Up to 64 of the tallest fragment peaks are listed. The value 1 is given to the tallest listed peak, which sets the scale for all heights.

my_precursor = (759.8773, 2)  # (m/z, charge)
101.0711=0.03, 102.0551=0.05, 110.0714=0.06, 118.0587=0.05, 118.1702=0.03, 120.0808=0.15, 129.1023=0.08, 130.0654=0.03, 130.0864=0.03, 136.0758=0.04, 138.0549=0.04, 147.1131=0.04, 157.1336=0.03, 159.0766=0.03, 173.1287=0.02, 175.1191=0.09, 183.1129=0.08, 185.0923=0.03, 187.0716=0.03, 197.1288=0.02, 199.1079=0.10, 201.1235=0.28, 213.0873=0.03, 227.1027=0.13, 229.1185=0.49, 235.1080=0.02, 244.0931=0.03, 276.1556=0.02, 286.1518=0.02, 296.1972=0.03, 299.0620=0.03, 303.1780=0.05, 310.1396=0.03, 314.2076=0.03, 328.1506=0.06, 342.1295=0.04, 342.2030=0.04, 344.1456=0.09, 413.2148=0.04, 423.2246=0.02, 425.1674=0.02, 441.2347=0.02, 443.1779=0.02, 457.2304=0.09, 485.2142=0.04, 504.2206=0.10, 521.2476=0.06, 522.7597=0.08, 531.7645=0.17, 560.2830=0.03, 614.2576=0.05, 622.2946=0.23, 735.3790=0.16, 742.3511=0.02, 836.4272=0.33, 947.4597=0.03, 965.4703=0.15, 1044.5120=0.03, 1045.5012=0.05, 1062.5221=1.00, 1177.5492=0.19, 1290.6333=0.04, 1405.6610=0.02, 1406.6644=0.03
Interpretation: LDIDPETITW(diox)QR
Certainty: 90%
Lower-ranked matches: none
Theoretical neutral mass: 1517.7362 Da; Error: +2.5 ppm; Bond coverage: 11 of 11; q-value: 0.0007; Species: Mus musculus; Neutral mass: 1517.740 Da
Fragment ions:
101.0711  Q immonium
102.0551  E immonium
175.1191  y1
185.0923  int(DP-28)
199.1079  int(PE-28)
201.1235  a2
213.0873  int(DP)
227.1027  int(PE)
229.1185  b2
286.1518  y2-17
303.1780  y2
310.1396  int(PET-18)
314.2076  a3
328.1506  int(PET)
342.1295  int(DPE)
342.2030  b3
344.1456  int(DID)
441.2347  int(PETI)
443.1779  int(DPET)
457.2304  b4
504.2206  y3-17
521.2476  y3
522.7597  y8-18(2+)
531.7645  y8(2+)
622.2946  y4
735.3790  y5
836.4272  y6
947.4597  y7-18
965.4703  y7
1044.5120  y8-18
1045.5012  y8-17
1062.5221  y8
1177.5492  y9
1290.6333  y10
1405.6610  y11
1406.6644  y11+i

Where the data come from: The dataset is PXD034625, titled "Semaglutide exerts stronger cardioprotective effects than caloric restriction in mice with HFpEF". Organism of origin: Mus musculus. Recorded for this sample: material: blood plasma. Digestion enzyme: trypsin. The peptide ions were fragmented by HCD.